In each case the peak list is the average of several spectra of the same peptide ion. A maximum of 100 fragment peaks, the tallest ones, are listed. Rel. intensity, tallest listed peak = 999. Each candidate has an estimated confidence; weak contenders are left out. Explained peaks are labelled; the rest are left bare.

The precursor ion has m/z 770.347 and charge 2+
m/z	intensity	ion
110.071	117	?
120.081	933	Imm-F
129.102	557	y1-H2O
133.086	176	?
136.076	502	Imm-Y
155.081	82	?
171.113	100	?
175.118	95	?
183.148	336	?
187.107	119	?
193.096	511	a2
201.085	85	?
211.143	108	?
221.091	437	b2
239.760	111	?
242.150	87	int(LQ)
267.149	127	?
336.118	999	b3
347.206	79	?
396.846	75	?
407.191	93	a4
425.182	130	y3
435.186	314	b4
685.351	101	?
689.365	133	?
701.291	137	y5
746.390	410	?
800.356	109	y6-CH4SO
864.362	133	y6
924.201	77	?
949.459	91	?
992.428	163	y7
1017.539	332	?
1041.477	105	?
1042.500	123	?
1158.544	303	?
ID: GYDVLQYFEMM(+15.99)K (toss-up); else GYDVLQYFEM(+15.99)MK (toss-up)
Positional isomers that this scan does not fully resolve.
Protein: Formate dehydrogenase-O major subunit (fdoG, P32176)

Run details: The sample analysed here came from Escherichia coli. Fragmentation = HCD.